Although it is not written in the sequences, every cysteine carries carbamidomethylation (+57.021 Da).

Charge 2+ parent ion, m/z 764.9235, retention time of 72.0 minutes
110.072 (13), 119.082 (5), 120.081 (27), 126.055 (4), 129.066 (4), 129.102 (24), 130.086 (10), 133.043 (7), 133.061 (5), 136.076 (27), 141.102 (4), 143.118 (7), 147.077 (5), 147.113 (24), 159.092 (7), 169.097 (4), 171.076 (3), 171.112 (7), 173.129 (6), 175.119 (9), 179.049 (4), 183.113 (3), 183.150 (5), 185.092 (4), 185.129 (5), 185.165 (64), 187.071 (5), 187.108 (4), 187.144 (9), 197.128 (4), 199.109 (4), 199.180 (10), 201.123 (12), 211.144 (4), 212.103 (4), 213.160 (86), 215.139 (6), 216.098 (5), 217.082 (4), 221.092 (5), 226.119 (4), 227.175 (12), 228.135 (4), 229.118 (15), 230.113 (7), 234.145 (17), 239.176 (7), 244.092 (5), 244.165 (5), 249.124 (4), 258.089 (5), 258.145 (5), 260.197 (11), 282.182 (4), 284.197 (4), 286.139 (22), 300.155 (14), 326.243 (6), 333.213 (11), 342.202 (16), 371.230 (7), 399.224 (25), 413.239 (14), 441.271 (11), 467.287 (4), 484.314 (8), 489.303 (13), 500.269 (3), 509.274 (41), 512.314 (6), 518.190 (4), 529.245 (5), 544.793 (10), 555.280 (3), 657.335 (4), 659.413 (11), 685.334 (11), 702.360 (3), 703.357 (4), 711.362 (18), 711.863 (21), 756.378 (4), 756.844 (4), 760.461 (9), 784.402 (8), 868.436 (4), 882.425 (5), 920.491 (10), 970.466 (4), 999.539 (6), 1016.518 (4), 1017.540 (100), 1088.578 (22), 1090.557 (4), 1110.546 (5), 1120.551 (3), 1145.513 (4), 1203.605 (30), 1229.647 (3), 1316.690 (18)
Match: VLLDAPCTGLGVVSK (99%)
Matched intensity: 62%; Backbone bonds with an ion: 11 of 14; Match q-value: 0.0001; Species: Giardia intestinalis
Peak annotations: y1-18 at 129.102, y1-17 at 130.086, C(cam) immonium at 133.043, int AP-28 at 141.102, int GL-28 at 143.118, y1 at 147.113, int AP at 169.097, int GL at 171.112, a2 at 185.165, int DA at 187.071, int VS at 187.108, int LL-28 at 199.180, int LD-28 at 201.123, b2 at 213.160, int LL at 227.175, int GLG at 228.135, int LD at 229.118, y2 at 234.145, int PC at 258.089, int LDA at 300.155, b3 at 326.243, y3 at 333.213, int LLD at 342.202, int LLDA at 413.239, b4 at 441.271, a5 at 484.314, y5 at 489.303, y10-18^2+ at 500.269, y10^2+ at 509.274, b5 at 512.314, int PCTGL at 529.245, y11^2+ at 544.793, y7 at 659.413, y8 at 760.461, y9 at 920.491, y10-18 at 999.539, y10 at 1017.540, y11 at 1088.578, y12 at 1203.605, y13 at 1316.690

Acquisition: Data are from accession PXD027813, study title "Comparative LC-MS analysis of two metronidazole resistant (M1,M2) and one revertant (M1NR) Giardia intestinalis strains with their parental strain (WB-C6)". Species of origin: Giardia lamblia ATCC 50803. Conditions of this sample: material: trophozoite cells; medium: TYI-S-33; strain: WB-C6; genotype: parental, metronidazole sensitive. The peptides come from proteins digested with trypsin. Peptides were fragmented with HCD and the spectra were recorded on Q Exactive Plus.